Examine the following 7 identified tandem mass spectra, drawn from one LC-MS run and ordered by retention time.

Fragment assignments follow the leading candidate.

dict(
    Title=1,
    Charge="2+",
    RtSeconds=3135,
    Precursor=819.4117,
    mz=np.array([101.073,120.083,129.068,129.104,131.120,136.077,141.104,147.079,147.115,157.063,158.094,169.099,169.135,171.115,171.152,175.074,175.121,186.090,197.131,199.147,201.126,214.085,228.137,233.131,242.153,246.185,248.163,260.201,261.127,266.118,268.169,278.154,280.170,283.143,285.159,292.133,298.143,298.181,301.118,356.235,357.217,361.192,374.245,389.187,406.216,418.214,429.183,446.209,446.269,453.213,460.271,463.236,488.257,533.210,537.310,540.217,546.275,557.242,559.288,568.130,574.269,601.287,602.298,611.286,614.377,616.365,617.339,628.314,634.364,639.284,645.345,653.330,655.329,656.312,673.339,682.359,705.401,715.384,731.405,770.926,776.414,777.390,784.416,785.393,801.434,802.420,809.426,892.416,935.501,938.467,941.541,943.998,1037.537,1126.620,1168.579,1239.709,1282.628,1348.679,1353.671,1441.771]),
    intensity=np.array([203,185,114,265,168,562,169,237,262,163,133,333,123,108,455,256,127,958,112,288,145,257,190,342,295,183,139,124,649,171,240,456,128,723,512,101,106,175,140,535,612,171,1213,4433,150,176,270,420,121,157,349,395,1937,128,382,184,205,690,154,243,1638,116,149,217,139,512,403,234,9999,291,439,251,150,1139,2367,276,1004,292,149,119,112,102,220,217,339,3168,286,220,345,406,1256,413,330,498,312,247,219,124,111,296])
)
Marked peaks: 147.115 y_1 +K, 248.163 y_2 +T, 653.330 y_6, 809.426 y_8 +GV, 938.467 y_9 +E, 1037.537 y_10 +V, 1168.579 y_11 +M, 1282.628 y_12 +N, 1353.671 y_13 +A, 186.090 b_2 +AN, 285.159 b_3 +V, 601.287 b_6 +ANM, 129.104 y_1-H2O, 453.213 b_5-NH3, 158.094 a_2, 120.083 imm. F
Best match: ANVANMVEGVSNGFTK
Estimated probability: 90%
Runners-up: n/a
Calculated monoisotopic mass: 1636.7879 Da; Precursor mass error: +12.8 ppm; Backbone bonds with an ion: 10 of 15; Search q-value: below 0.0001

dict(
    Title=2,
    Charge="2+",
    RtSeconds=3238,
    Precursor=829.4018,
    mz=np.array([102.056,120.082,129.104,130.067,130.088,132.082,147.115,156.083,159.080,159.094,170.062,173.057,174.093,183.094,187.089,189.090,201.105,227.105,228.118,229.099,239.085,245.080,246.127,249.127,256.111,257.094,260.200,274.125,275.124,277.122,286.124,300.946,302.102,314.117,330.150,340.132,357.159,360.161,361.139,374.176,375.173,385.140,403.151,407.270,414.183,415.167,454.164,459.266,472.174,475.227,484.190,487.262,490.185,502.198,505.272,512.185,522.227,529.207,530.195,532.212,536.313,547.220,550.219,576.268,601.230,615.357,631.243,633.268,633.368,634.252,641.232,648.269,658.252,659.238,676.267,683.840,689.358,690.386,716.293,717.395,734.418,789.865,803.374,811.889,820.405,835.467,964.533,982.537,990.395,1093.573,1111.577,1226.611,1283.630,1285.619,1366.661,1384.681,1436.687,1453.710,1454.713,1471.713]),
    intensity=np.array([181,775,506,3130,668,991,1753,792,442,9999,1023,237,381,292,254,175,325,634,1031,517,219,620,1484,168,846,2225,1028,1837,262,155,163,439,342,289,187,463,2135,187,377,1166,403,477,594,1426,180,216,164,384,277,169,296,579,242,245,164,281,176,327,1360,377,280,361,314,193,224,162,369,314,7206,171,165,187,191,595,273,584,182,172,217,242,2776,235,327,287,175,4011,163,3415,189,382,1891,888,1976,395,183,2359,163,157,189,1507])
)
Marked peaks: 147.115 y_1 +K, 260.200 y_2 +I, 407.270 y_3 +F, 536.313 y_4 +E, 633.368 y_5 +P, 734.418 y_6 +T, 835.467 y_7 +T, 982.537 y_8 +F, 1111.577 y_9 +E, 1226.611 y_10 +D, 1283.630 y_11 +G, 1384.681 y_12 +T, 1471.713 y_13 +S, 274.125 b_2 +WS, 375.173 b_3 +T, 547.220 b_5 +GD, 676.267 b_6 +E, 129.104 y_1-H2O, 130.088 y_1-NH3, 615.357 y_5-H2O, 717.395 y_6-NH3, 964.533 y_8-H2O, 1093.573 y_9-H2O, 1366.661 y_12-H2O, 683.840 y_12-H2O^2+, 1453.710 y_13-H2O, 256.111 b_2-H2O, 357.159 b_3-H2O, 414.183 b_4-H2O, 529.207 b_5-H2O, 658.252 b_6-H2O, 246.127 a_2, 648.269 a_6, 159.080 int TG, 173.057 int GD, 189.090 int ST, 227.105 int PE, 245.080 int DE, 249.127 int FT, 277.122 int EF, 302.102 int GDE, 361.139 int STGD, 374.176 int PEF, 403.151 int TGDE, 475.227 int TPEF, 487.262 int PEFI, 102.056 imm. E, 120.082 imm. F, 159.094 imm. W, 1454.713 y_13-H2O M+1
Best match: WSTGDEFTTPEFIK
Estimated probability: 99%
Runners-up: n/a
Calculated monoisotopic mass: 1656.7672 Da; Precursor mass error: +13.2 ppm; Backbone bonds with an ion: 13 of 13; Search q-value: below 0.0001

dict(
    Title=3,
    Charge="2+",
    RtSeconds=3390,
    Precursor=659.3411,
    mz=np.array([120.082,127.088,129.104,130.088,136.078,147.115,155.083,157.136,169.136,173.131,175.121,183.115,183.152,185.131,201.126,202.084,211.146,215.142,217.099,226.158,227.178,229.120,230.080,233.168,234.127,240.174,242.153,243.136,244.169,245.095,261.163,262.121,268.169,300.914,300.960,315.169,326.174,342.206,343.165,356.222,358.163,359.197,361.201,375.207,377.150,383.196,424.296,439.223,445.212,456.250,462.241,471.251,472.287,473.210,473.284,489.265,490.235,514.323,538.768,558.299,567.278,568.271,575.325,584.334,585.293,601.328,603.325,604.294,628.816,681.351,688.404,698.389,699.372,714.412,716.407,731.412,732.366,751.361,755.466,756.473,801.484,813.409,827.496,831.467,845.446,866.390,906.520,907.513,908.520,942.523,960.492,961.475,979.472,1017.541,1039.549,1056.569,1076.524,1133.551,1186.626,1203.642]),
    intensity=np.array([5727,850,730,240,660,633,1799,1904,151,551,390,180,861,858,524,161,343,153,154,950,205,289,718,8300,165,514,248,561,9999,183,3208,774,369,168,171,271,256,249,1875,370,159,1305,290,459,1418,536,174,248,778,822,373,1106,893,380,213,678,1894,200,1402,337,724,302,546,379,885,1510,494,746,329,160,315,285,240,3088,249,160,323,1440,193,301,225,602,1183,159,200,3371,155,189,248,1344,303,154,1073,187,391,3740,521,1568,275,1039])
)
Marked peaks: 175.121 y_1 +R, 361.201 y_2 +W, 489.265 y_3 +Q, 604.294 y_4 +D, 751.361 y_5 +F, 866.390 y_6 +D, 979.472 y_7 +I, 1076.524 y_8 +P, 538.768 y_8^2+, 1133.551 y_9 +G, 567.278 y_9^2+, 185.131 b_2 +AL, 242.153 b_3 +G, 471.251 y_3-H2O, 157.136 a_2, 268.169 int LGP, 326.174 int PID, 383.196 int GPID, 120.082 imm. F
Best match: ALGPIDFDQWR
Estimated probability: 99%
Runners-up: n/a
Calculated monoisotopic mass: 1316.6513 Da; Precursor mass error: +12.4 ppm; Backbone bonds with an ion: 9 of 10; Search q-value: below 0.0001
Likely interfering peptide: IFNDILEIDPK (2+), giving 147.115 y_1, 244.169 y_2, 261.163 b_2, 359.197 y_3, 375.207 b_3, 490.235 b_4, 601.328 y_5, 603.325 b_5, 714.412 y_6, 716.407 b_6, 827.496 y_7, 845.446 b_7, 942.523 y_8, 1056.569 y_9, 1203.642 y_10

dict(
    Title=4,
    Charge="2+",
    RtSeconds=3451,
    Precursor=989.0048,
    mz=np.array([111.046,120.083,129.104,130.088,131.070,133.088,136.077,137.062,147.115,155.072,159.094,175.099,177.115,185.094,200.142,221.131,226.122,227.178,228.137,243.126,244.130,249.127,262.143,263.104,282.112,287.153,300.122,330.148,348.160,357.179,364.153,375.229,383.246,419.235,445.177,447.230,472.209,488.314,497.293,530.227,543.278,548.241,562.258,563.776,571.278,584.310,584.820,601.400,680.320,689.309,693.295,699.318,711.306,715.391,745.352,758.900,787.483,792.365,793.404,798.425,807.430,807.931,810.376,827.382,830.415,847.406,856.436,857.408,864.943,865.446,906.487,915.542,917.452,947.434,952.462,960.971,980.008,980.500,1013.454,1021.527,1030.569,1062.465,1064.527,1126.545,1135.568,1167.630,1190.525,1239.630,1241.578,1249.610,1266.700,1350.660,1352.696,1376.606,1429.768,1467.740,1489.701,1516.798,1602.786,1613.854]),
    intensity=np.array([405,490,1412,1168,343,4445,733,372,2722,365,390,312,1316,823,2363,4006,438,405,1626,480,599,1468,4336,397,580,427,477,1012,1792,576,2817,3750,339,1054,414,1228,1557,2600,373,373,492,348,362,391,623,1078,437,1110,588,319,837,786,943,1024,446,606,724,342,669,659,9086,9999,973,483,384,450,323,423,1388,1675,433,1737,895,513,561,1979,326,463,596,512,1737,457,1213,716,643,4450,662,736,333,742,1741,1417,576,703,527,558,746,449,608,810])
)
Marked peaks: 147.115 y_1 +K, 262.143 y_2 +D, 375.229 y_3 +L, 488.314 y_4 +L, 601.400 y_5 +L, 787.483 y_6 +W, 915.542 y_8 +GA, 1030.569 y_9 +D, 1167.630 y_10 +H, 1266.700 y_11 +V, 1429.768 y_12 +Y, 715.391 y_12^2+, 1516.798 y_13 +S, 758.900 y_13^2+, 1613.854 y_14 +P, 807.430 y_14^2+, 864.943 y_15^2+ +D, 249.127 b_2 +TF, 364.153 b_3 +D, 548.241 b_5 +PS, 711.306 b_6 +Y, 810.376 b_7 +V, 947.434 b_8 +H, 1062.465 b_9 +D, 1190.525 b_11 +GA, 1376.606 b_12 +W, 1489.701 b_13 +L, 745.352 b_13^2+, 1602.786 b_14 +L, 129.104 y_1-H2O, 130.088 y_1-NH3, 244.130 y_2-H2O, 798.425 y_14-H2O^2+, 856.436 y_15-NH3^2+, 530.227 b_5-H2O, 693.295 b_6-H2O, 792.365 b_7-H2O, 221.131 a_2, 185.094 int PS, 227.178 int LL, 263.104 int FD, 282.112 int DPS-H2O, 300.122 int DPS, 330.148 int PSY-H2O, 348.160 int PSY, 447.230 int PSYV, 699.318 int PSYVHD, 120.083 imm. F, 136.077 imm. Y, 159.094 imm. W, 807.931 y_14^2+ M+1, 865.446 y_15^2+ M+1
Best match: TFDPSYVHDGAWLLLDK
Estimated probability: 99%
Runners-up: n/a
Calculated monoisotopic mass: 1975.9680 Da; Precursor mass error: +13.7 ppm; Backbone bonds with an ion: 14 of 16; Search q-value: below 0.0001

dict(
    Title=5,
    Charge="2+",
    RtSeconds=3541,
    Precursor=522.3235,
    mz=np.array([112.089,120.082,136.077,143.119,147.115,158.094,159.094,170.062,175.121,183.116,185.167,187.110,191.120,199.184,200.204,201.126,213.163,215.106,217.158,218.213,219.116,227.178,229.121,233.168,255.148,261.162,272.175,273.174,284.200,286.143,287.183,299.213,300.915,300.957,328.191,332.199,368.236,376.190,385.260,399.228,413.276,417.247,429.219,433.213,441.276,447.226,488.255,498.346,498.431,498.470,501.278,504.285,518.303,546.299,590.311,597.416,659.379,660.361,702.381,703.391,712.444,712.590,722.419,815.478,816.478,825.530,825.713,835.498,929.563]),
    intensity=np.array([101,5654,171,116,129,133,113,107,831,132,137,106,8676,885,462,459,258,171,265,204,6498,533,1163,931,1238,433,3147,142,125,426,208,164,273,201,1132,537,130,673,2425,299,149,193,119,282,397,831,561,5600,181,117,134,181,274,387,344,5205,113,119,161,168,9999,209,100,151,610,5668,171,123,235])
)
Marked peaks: 175.121 y_1 +R, 272.175 y_2 +P, 385.260 y_3 +I, 498.346 y_4 +L, 597.416 y_5 +V, 299.213 y_5^2+, 712.444 y_6 +D, 825.530 y_7 +I, 219.116 b_2 +AF, 332.199 b_3 +I, 447.226 b_4 +D, 546.299 b_5 +V, 659.379 b_6 +L, 158.094 y_1-NH3, 255.148 y_2-NH3, 368.236 y_3-NH3, 429.219 b_4-H2O, 191.120 a_2, 518.303 a_5, 185.167 int VL-CO, 187.110 int DV-CO, 199.184 int LI-CO, 201.126 int ID-CO, 213.163 int VL, 215.106 int DV, 227.178 int LI, 229.121 int ID, 233.168 int FI-CO, 261.162 int FI, 328.191 int IDV, 376.190 int FID, 441.276 int IDVL, 112.089 imm. R-NH3, 120.082 imm. F
Best match: AFIDVLIPR
Estimated probability: 99%
Runners-up: n/a
Calculated monoisotopic mass: 1042.6175 Da; Precursor mass error: +14.3 ppm; Backbone bonds with an ion: 7 of 8; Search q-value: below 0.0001

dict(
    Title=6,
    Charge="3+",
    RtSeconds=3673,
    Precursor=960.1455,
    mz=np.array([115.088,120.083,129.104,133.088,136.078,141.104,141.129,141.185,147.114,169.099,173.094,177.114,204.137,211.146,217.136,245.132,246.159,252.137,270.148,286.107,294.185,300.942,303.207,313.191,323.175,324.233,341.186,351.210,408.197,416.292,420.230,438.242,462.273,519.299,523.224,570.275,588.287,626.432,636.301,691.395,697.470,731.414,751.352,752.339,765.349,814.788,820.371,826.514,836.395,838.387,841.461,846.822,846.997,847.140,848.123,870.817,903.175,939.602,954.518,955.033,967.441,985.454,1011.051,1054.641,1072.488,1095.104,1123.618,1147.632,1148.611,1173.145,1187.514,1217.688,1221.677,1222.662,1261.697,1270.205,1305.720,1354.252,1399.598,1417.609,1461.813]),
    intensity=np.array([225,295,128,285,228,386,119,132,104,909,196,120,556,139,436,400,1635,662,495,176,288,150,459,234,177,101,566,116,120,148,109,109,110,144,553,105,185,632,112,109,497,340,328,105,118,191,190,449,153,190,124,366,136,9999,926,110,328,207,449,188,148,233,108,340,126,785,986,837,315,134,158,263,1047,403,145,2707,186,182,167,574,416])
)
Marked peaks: 147.114 y_1 +K, 204.137 y_2 +G, 303.207 y_3 +V, 416.292 y_4 +I, 626.432 y_6 +PL, 697.470 y_7 +A, 826.514 y_8 +E, 939.602 y_9 +L, 1217.688 y_11 +YD, 1461.813 y_13 +PF, 731.414 y_13^2+, 588.287 b_5, 751.352 b_6 +Y, 838.387 b_7 +S, 985.454 b_8 +F, 1072.488 b_9 +S, 1187.514 b_10 +D, 1417.609 b_12 +TE, 129.104 y_1-H2O, 519.299 y_10-NH3^2+, 570.275 b_5-H2O, 820.371 b_7-H2O, 967.441 b_8-H2O, 1399.598 b_12-H2O, 120.083 imm. F, 136.078 imm. Y
Best match: HSVTYYSFSDTEPFYDLEAPLIVGK
Estimated probability: 99%
Runners-up: n/a
Calculated monoisotopic mass: 2877.3749 Da; Precursor mass error: +13.8 ppm; Backbone bonds with an ion: 16 of 24; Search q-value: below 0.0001

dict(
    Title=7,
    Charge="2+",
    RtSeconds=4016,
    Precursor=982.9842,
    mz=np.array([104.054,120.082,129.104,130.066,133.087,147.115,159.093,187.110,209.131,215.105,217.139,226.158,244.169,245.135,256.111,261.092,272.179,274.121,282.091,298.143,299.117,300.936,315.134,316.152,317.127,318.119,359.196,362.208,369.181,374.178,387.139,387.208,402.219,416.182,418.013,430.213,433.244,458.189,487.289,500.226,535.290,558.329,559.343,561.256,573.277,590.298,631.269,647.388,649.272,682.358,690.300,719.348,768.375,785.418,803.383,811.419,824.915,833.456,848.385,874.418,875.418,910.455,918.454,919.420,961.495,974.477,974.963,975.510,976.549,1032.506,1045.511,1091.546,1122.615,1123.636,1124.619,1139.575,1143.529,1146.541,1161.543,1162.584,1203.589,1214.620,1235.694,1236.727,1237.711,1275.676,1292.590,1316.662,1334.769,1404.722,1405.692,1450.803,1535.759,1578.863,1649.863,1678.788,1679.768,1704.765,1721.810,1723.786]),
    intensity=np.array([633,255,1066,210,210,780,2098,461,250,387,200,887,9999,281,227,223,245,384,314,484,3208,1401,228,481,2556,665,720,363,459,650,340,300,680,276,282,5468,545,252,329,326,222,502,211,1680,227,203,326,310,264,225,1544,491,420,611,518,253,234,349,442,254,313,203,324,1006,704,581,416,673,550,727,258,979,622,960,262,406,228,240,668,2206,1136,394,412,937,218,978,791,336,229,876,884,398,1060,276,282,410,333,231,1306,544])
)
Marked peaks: 147.115 y_1 +K, 535.290 y_5, 682.358 y_6 +F, 974.477 y_8 +YE, 1045.511 y_9 +A, 1146.541 y_10 +T, 1203.589 y_11 +G, 1316.662 y_12 +I, 649.272 b_6, 129.104 y_1-H2O, 1139.575 y_11-CH4SO, 500.226 b_5-H2O, 631.269 b_6-H2O, 104.054 imm. M, 120.082 imm. F
Best match: ADMLSMIGTAYEFGAM(+15.99)LK
Estimated probability: 90%
Runners-up: n/a
Calculated monoisotopic mass: 1963.9093 Da; Precursor mass error: +22.6 ppm; Backbone bonds with an ion: 8 of 17; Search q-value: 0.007

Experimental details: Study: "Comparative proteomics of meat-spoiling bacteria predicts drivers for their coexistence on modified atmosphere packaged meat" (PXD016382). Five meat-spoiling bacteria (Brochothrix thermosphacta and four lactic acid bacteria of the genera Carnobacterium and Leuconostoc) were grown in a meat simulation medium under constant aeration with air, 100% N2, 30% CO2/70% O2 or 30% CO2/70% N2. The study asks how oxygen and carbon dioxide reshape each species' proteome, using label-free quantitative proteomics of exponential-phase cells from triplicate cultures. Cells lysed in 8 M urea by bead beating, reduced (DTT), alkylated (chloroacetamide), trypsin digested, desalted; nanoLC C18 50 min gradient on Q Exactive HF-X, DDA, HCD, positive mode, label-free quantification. Conditions of this sample: material: bacterial cells; medium: meat simulation medium; time: exponential growth phase. The protein sample was treated with trypsin for digestion. Acquired on Q Exactive HF-X with HCD.